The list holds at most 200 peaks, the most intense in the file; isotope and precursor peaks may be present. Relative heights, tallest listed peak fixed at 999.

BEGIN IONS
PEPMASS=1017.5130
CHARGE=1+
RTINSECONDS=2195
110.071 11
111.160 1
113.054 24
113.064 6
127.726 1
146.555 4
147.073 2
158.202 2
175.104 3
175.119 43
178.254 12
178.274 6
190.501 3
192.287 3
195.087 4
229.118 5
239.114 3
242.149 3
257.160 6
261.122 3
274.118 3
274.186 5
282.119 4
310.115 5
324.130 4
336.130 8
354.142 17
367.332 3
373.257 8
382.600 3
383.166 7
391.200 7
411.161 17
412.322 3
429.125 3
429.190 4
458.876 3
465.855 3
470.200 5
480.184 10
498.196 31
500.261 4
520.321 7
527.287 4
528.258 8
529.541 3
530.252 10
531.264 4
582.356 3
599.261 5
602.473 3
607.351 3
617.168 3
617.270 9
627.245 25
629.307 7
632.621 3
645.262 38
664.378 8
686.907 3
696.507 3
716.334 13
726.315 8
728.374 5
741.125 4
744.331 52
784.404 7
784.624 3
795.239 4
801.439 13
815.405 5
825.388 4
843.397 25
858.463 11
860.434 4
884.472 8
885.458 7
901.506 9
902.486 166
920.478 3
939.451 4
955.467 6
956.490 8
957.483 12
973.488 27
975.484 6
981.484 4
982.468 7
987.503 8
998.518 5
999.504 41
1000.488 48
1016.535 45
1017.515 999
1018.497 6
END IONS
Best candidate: DTHGSFVVR
Probability: 99%
Also possible: n/a
Backbone bonds with an ion: 8 of 8
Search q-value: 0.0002
Protein: Nucleolar protein 9 (NOP9, Q86U38)
Location: 200-208
Protein's organism: Homo sapiens
Measured neutral mass: 1016.506 Da
Residues whose order the peaks leave open: none
Assignments: 1017.515: parent, 902.486: y8, 744.331: b7, 1000.488: parent-NH3, 175.119: y1, 999.504: parent-H2O, 645.262: b6, 498.196: b5, 627.245: b6-H2O, 843.397: b8, 411.161: b4, 354.142: b3, 716.334: a7, 801.439: y7, 110.071: immonium H, 480.184: b5-H2O, 617.270: a6, 373.257: y3, 726.315: b7-H2O, 664.378: y6, 884.472: y8-H2O, 784.404: y7-NH3, 383.166: a4, 391.200: int. GSFV, 885.458: y8-NH3, 520.321: y4, 815.405: a8, 470.200: a5, 274.186: y2, 429.190: int. HGSF, 282.119: int. HGS, 195.087: int. HG, 825.388: b8-H2O, 607.351: y5, 239.114: int. TH

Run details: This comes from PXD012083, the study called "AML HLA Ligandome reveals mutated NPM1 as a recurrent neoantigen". Sample organism: Homo sapiens. Conditions of this sample: clinical group: acute myeloid leukemia; extract: HLA-bound peptides (immunoprecipitation). Digestion enzyme: none used. Fragmentation used: HCD.